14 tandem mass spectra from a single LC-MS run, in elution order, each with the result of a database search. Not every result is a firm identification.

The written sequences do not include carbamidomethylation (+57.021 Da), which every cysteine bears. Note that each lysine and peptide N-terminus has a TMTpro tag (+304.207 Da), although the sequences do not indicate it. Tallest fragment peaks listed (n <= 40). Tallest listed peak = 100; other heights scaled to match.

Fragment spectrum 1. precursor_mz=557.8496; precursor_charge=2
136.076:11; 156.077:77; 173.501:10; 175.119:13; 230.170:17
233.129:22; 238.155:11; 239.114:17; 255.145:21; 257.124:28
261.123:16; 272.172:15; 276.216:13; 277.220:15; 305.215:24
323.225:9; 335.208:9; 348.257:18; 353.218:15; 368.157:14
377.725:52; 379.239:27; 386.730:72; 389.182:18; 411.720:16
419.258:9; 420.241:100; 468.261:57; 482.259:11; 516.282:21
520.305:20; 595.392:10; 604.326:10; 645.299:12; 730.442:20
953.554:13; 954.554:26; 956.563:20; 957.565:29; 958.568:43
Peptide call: NTPILPR, 0.90
Matched intensity: 14%
Peaks accounted for: y1 +R 175.119 | y2 +P 272.172 | y5 +PIL 595.392 | b1 +N 419.258 | b2 +T 520.305 | b4 +PI 730.442 | y2-NH3 255.145 | intact tag 305.215

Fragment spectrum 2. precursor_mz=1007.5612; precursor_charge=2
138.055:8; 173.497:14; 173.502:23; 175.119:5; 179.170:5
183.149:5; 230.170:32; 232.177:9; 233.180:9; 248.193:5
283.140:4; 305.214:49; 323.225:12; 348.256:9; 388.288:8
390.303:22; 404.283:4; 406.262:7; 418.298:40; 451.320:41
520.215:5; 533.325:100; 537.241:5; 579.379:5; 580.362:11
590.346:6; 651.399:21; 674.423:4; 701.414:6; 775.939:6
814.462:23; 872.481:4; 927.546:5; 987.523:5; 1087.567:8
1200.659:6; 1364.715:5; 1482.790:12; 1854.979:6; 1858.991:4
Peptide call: IDPANGNTIYAEK, 0.99
Matched intensity: 61%
Peaks accounted for: y1 +K 451.320 | y2 +E 580.362 | y3 +A 651.399 | y4 +Y 814.462 | y5 +I 927.546 | b1 +I 418.298 | b2 +D 533.325 | b4 +PA 701.414 | b6 +NG 872.481 | b8 +NT 1087.567 | b9 +I 1200.659 | a1 390.303 | PAN internal 283.140 | intact tag 305.214

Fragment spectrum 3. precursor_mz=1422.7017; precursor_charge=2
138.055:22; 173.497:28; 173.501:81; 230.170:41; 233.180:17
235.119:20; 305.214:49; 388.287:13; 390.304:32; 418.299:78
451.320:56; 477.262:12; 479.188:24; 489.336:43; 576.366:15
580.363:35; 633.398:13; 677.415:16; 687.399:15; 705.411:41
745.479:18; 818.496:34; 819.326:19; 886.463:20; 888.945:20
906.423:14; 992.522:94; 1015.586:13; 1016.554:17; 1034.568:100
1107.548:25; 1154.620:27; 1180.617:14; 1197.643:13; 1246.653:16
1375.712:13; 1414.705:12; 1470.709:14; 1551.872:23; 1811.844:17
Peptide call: LASELTDPDQPHEDPAEDEK, 0.99
Matched intensity: 62%
Peaks accounted for: y1 +K 451.320 | y2 +E 580.363 | y6 992.522 | y7 +D 1107.548 | y10 +PHE 1470.709 | b1 +L 418.299 | b2 +A 489.336 | b3 +S 576.366 | b4 +E 705.411 | b5 +L 818.496 | b7 +TD 1034.568 | b9 +PD 1246.653 | b4-H2O 687.399 | b7-H2O 1016.554 | a1 390.304 | a4 677.415 | PH internal 235.119 | PHED internal 479.188 | intact tag 305.214

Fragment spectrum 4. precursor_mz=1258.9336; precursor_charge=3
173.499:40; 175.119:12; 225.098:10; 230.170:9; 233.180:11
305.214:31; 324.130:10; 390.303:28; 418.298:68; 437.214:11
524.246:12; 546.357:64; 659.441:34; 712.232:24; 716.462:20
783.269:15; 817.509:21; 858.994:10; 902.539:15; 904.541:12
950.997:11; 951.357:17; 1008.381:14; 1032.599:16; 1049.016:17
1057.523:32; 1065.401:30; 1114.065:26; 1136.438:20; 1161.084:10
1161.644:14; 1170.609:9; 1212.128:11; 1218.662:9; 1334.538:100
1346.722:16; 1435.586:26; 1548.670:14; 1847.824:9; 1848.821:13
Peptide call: LQLGTSQEGQGQTASHGELLTPTAGGPAAGCCCR, 0.99
Matched intensity: 86%
Peaks accounted for: y1 +R 175.119 | y5 712.232 | y6 +A 783.269 | y8 +PA 951.357 | y9 +G 1008.381 | y10 +G 1065.401 | y11 +A 1136.438 | y13 +PT 1334.538 | y14 +T 1435.586 | y15 +L 1548.670 | y18 +GEL 1847.824 | b1 +L 418.298 | b2 +Q 546.357 | b3 +L 659.441 | b4 +G 716.462 | b5 +T 817.509 | b6 +S 904.541 | b7 +Q 1032.599 | b8 +E 1161.644 | b9 +G 1218.662 | b10 +Q 1346.722 | b18 2+ 1057.523 | b19 2+ +L 1114.065 | b20 2+ +L 1170.609 | b18-NH3 2+ 1049.016 | b21-H2O 2+ 1212.128 | a1 390.303 | SH internal 225.098 | HGE internal 324.130 | HGEL internal 437.214 | intact tag 305.214 | y18 isotope 1848.821

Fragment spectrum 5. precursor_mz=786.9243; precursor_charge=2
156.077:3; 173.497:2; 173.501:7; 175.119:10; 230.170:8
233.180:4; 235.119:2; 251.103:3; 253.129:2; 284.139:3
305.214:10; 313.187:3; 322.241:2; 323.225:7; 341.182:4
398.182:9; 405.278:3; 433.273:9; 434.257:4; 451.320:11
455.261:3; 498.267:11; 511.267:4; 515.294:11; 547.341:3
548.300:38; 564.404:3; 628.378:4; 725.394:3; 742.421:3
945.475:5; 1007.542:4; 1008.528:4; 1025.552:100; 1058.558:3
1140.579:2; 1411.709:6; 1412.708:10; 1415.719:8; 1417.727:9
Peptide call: QDPWNLPSGVR, 0.99
Matched intensity: 70%
Peaks accounted for: y1 +R 175.119 | y5 515.294 | y6 +L 628.378 | y7 +N 742.421 | y9 +PW 1025.552 | y10 +D 1140.579 | b1 +Q 433.273 | b2 +D 548.300 | b5 +PWN 945.475 | b6 +L 1058.558 | y5-NH3 498.267 | y7-NH3 725.394 | y9-H2O 1007.542 | y9-NH3 1008.528 | a1 405.278 | PW internal 284.139 | PSGV internal 341.182 | PWN internal 398.182 | PWNL internal 511.267 | intact tag 305.214

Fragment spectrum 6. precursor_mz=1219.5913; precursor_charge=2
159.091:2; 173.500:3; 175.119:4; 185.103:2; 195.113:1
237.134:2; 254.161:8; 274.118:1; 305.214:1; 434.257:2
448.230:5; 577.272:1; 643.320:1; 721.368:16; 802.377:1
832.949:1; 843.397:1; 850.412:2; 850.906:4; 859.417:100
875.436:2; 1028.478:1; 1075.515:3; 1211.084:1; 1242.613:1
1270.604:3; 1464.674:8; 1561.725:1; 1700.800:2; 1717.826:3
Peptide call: EATDPRPYEAENAIESWR, 0.90
Matched intensity: 90%
Peaks accounted for: y1 +R 175.119 | y3 +SW 448.230 | y4 +E 577.272 | y7 +NAI 875.436 | y9 +AE 1075.515 | y12 +PYE 1464.674 | y14 +PR 1717.826 | y14 2+ 859.417 | b1 +E 434.257 | b4 +ATD 721.368 | y13-NH3 2+ 802.377 | y14-NH3 1700.800 | y14-H2O 2+ 850.412 | y14-NH3 2+ 850.906 | precursor-NH3 2+ 1211.084 | PR internal 254.161 | SW internal 274.118 | PRPYE internal 643.320 | imm(W) 159.091 | intact tag 305.214

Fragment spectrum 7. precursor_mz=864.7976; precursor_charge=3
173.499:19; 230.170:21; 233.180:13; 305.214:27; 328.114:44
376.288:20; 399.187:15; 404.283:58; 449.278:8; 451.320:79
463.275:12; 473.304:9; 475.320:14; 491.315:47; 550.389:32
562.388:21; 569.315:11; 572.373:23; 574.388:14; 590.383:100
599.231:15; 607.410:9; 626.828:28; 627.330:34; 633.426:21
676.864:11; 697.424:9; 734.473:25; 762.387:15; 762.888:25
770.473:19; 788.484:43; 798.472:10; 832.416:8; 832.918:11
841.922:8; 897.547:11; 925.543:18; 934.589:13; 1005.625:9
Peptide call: VSVPTHPDDVGDASLTM[Oxidation]VK, 0.99
Matched intensity: 86%
Peaks accounted for: y1 +K 451.320 | y2 +V 550.389 | y3 +M[Oxidation] 697.424 | y4 +T 798.472 | b1 +V 404.283 | b2 +S 491.315 | b3 +V 590.383 | b5 +PT 788.484 | b6 +H 925.543 | b6 2+ 463.275 | b8 2+ +PD 569.315 | b9 2+ +D 626.828 | b12 2+ +VGD 762.387 | y3-CH4SO 633.426 | y4-CH4SO 734.473 | y6-CH4SO 934.589 | y7-CH4SO 1005.625 | b2-H2O 473.304 | b3-H2O 572.373 | b5-H2O 770.473 | b14-H2O 2+ 832.416 | a1 376.288 | a3 562.388 | a6 897.547 | PDD internal 328.114 | PDDVGD internal 599.231 | intact tag 305.214 | b9 2+ isotope 627.330 | b12 2+ isotope 762.888 | b14-H2O 2+ isotope 832.918

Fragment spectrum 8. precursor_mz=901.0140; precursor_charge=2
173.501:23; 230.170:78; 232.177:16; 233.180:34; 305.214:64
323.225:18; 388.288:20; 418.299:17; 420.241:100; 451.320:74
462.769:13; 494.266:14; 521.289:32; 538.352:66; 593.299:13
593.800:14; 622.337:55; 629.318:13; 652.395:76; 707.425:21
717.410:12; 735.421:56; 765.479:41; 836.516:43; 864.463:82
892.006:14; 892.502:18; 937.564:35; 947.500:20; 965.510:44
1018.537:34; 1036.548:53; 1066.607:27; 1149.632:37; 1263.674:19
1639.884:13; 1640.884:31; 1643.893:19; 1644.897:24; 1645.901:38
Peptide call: DTTLETALNSK, 0.99
Matched intensity: 72%
Peaks accounted for: y1 +K 451.320 | y2 +S 538.352 | y3 +N 652.395 | y4 +L 765.479 | y5 +A 836.516 | y6 +T 937.564 | y7 +E 1066.607 | b1 +D 420.241 | b2 +T 521.289 | b3 +T 622.337 | b4 +L 735.421 | b5 +E 864.463 | b6 +T 965.510 | b7 +A 1036.548 | b8 +L 1149.632 | b9 +N 1263.674 | b4-H2O 717.410 | b6-H2O 947.500 | b7-H2O 1018.537 | a4 707.425 | precursor-H2O 2+ 892.006 | precursor-NH3 2+ 892.502 | intact tag 305.214

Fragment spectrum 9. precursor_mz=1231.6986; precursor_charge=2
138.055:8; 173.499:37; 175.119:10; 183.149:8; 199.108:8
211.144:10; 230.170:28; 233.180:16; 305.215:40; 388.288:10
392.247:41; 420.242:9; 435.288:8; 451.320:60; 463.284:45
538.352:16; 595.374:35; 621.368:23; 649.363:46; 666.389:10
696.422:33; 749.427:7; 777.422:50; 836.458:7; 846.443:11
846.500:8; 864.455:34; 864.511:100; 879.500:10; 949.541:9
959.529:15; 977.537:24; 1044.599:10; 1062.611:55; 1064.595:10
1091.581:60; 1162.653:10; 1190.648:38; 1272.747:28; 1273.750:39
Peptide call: SAWQSLNVPLPTPATGSK, 0.99
Matched intensity: 85%
Peaks accounted for: y1 +K 451.320 | y2 +S 538.352 | y3 +G 595.374 | y4 +T 696.422 | y6 +PA 864.511 | y8 +PT 1062.611 | y10 +PL 1272.747 | b1 +S 392.247 | b2 +A 463.284 | b3 +W 649.363 | b4 +Q 777.422 | b5 +S 864.455 | b6 +L 977.537 | b7 +N 1091.581 | b8 +V 1190.648 | y6-H2O 846.500 | y8-H2O 1044.599 | b5-H2O 846.443 | b6-H2O 959.529 | a2 435.288 | a3 621.368 | a4 749.427 | a5 836.458 | a6 949.541 | a8 1162.653 | PL-CO internal 183.149 | PT internal 199.108 | PL internal 211.144 | intact tag 305.215 | y10 isotope 1273.750

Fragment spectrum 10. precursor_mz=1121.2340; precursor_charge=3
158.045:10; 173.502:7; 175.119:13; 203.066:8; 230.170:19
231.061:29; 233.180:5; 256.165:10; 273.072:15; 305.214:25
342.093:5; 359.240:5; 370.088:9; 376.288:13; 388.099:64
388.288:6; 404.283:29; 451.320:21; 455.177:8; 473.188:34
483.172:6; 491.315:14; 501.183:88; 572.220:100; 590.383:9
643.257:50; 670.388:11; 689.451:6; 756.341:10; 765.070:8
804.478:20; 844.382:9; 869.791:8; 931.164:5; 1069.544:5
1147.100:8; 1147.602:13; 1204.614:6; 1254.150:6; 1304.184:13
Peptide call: CYESPPSSPEM[Oxidation]NIPSLNNQLLPVDAIR, 0.60 / PEPCPSPEPRPRPRPDPCPSPEPRPR, 0.05
Peaks accounted for (best match): y1 +R 175.119 | y3 +AI 359.240 | y6 +PVD 670.388 | b4 844.382 | intact tag 305.214

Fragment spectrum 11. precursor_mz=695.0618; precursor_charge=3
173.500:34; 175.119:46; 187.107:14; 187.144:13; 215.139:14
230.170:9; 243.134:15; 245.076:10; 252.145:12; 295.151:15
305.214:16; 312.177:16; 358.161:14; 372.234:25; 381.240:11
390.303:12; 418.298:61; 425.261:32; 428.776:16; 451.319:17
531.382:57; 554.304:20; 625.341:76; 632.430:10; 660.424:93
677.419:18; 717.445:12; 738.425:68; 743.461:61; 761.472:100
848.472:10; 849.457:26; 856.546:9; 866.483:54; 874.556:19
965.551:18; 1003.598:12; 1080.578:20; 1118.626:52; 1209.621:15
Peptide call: LLETLEDVQIAELHR, 0.99
Matched intensity: 85%
Peaks accounted for: y1 +R 175.119 | y2 +H 312.177 | y3 +L 425.261 | y4 +E 554.304 | y5 +A 625.341 | y6 +I 738.425 | y7 +Q 866.483 | y8 +V 965.551 | y9 +D 1080.578 | y10 +E 1209.621 | b1 +L 418.298 | b2 +L 531.382 | b3 +E 660.424 | b4 +T 761.472 | b5 +L 874.556 | b6 +E 1003.598 | b7 +D 1118.626 | y2-NH3 295.151 | y7-H2O 848.472 | y7-NH3 849.457 | b4-H2O 743.461 | b5-H2O 856.546 | a1 390.303 | a3 632.430 | TL-CO internal 187.144 | TL internal 215.139 | LE internal 243.134 | ED internal 245.076 | LED internal 358.161 | intact tag 305.214

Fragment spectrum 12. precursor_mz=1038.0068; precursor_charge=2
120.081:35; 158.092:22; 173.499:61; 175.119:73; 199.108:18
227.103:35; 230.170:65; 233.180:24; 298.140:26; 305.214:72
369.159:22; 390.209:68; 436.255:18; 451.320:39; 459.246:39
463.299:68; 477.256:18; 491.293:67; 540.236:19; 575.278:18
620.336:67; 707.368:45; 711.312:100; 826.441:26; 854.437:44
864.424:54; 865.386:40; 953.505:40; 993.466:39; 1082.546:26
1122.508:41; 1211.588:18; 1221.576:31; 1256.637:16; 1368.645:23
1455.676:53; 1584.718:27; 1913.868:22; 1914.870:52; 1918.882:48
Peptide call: WESFVEETLMETNR, 0.99
Matched intensity: 58%
Peaks accounted for: y1 +R 175.119 | y3 +TN 390.209 | y7 864.424 | y8 +E 993.466 | y9 +E 1122.508 | y10 +V 1221.576 | y11 +F 1368.645 | y12 +S 1455.676 | y13 +E 1584.718 | b1 +W 491.293 | b2 +E 620.336 | b3 +S 707.368 | b4 +F 854.437 | b5 +V 953.505 | b6 +E 1082.546 | b7 +E 1211.588 | y1-NH3 158.092 | a1 463.299 | a4 826.441 | imm(F) 120.081 | intact tag 305.214

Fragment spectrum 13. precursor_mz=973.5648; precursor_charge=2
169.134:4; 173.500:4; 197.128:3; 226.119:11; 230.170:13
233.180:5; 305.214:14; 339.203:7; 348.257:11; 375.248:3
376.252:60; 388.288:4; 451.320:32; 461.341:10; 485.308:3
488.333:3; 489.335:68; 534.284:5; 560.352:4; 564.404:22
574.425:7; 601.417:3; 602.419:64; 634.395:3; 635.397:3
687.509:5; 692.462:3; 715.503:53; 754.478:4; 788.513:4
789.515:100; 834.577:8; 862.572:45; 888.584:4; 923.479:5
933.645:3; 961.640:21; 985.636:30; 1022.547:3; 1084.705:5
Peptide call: NDFLEVVNFLK, 0.90
Matched intensity: 12%
Peaks accounted for: y1 +K 451.320 | y2 +L 564.404 | b2 +ND 534.284 | b5 +FLE 923.479 | b6 +V 1022.547 | intact tag 305.214

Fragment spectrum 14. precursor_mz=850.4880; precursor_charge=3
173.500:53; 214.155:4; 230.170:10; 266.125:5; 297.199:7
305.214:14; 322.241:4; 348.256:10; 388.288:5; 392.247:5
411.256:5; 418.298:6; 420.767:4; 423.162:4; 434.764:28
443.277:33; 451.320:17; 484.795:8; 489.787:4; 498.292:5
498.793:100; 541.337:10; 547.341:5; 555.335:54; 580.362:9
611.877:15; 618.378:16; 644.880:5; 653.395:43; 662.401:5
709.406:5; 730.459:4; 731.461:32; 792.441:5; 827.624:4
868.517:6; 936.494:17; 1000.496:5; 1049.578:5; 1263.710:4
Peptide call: LEALHQILTLLSGM[Oxidation]EEK, 0.99
Matched intensity: 69%
Peaks accounted for: y1 +K 451.320 | y2 +E 580.362 | y3 +E 709.406 | y6 +SGM[Oxidation] 1000.496 | b1 +L 418.298 | b2 +E 547.341 | b3 +A 618.378 | b4 +L 731.461 | b5 +H 868.517 | b5 2+ 434.764 | b6 2+ +Q 498.793 | b7 2+ +I 555.335 | b8 2+ +L 611.877 | b9 2+ +T 662.401 | y4-CH4SO 792.441 | y6-CH4SO 936.494 | y7-CH4SO 1049.578 | y9-CH4SO 1263.710 | b6-H2O 2+ 489.787 | b9-H2O 2+ 653.395 | HQ internal 266.125 | intact tag 305.214

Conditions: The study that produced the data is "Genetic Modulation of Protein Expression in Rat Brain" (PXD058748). Taxon: Rattus norvegicus. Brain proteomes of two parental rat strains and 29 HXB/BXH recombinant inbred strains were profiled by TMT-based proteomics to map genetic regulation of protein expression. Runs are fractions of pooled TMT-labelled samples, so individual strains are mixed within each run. The sample: material: whole brain. Proteolysis was carried out with trypsin. The measurements used Orbitrap Fusion as the mass spectrometer and HCD for fragmentation.